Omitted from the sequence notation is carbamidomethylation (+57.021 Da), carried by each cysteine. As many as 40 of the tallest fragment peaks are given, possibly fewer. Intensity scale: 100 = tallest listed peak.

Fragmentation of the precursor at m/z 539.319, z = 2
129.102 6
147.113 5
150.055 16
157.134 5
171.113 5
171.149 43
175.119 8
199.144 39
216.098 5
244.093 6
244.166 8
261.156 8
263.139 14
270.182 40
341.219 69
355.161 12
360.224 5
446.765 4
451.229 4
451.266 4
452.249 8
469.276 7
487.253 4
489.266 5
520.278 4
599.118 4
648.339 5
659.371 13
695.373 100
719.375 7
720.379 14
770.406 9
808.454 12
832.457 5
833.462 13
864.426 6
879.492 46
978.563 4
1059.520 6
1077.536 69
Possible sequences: {"VVALPEQPPK": 0.99}
PTMs: none; Molecular formula: C50H84N12O14; Intensity explained: 63%; Bonds covered: 8 of 9; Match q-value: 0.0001; Source protein: Uncharacterized protein (g.10978, A0A1B6GWP5); Position in protein: 42-51; Precursor neutral mass: 1076.623 Da
Matched peaks: 129.102 y1-H2O, 147.113 y1, 171.113 internal-VA, 171.149 a2, 199.144 b2, 244.166 y2, 270.182 b3, 341.219 y3, 355.161 internal-PEQ, 451.266 y4-H2O, 452.249 y4-NH3, 469.276 y4, 695.373 y6, 808.454 y7, 879.492 y8, 978.563 y9

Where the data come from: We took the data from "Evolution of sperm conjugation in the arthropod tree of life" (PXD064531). Conditions of this sample: organism: Cuerna striata; material: spermatostyles (pooled from several males); extract: SDS-PAGE gel slice, in-gel tryptic digest; fraction: gel slice 3. The proteins were cleaved with trypsin. The mass spectrometer used for acquisition was Orbitrap Fusion Lumos.